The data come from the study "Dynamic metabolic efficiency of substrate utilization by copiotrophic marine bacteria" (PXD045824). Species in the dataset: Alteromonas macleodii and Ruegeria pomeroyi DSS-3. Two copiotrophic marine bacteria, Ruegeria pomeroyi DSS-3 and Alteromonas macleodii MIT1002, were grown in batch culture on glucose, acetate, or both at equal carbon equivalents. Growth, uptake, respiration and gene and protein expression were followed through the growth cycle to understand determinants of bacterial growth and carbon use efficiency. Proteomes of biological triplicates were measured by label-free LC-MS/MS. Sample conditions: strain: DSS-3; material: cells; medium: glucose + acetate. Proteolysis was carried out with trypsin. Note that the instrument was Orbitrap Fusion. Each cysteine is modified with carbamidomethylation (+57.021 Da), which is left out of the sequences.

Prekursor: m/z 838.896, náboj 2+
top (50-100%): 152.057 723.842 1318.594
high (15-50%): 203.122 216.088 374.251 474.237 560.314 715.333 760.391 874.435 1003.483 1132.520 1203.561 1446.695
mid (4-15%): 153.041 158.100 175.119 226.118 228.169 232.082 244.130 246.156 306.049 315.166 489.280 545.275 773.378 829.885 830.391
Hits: {"MVKDAEENAEADKAR": 0.99}
Modifications: none; Elemental formula: C67H113N21O27S; Intensity explained: 82%; Source protein: Chaperone protein DnaK (dnaK, Q5LWJ6); Residues: 510-524; Neutral mass: 1675.777 Da
Fragment ions:
  723.842 y13++
  1318.594 y12
  1203.561 y11
  203.122 a2
  1003.483 y9
  374.251 y3
  1132.520 y10
  874.435 y8
  715.333 y13-NH3++
  474.237 b4
  760.391 y7
  1446.695 y13
  560.314 y5
  773.378 y14++
  830.391 parent-NH3++
  175.119 y1
  545.275 b5
  489.280 y4
  829.885 parent-H2O++
  315.166 int KDA
  244.130 int KD
  228.169 int VK
  246.156 y2